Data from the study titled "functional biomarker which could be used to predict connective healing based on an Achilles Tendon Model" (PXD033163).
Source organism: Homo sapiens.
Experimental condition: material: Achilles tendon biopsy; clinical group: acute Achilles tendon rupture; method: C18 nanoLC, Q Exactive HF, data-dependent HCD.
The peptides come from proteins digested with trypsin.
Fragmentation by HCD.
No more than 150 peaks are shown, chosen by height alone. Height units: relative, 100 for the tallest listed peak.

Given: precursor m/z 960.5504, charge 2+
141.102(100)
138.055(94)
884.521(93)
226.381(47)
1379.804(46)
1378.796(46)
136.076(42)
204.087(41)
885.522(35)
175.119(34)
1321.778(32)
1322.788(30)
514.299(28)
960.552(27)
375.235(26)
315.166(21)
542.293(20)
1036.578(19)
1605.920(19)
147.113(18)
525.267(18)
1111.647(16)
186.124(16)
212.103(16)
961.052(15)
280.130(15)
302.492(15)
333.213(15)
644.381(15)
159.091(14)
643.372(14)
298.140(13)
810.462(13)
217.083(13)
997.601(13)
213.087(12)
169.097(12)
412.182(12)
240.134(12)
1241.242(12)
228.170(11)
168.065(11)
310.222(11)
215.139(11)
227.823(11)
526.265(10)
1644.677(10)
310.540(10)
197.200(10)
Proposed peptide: (cam)-KEGGLGPLNIPLLADVTR, 60%; alternatively K(cam)EGGLGPLNIPLLADVTR, 25%
Measured neutral mass: 1919.086 Da
Peak identities for the leading candidate:
* 175.119 = y1
* 375.235 = y3
* 884.521 = y8
* 997.601 = y9
* 1111.647 = y10
* 1321.778 = y12
* 1378.796 = y13
* 1605.920 = y16
* 186.124 = b1
* 315.166 = b2
* 542.293 = b5
* 1036.578 = b10
* 298.140 = b2-NH3
* 412.182 = b4-NH3
* 525.267 = b5-NH3
* 514.299 = a5
* 960.552 = precursor++
* 885.522 = y8 iso1
* 961.052 = precursor++ iso1
* 1322.788 = y12 iso1
* 1379.804 = y13 iso1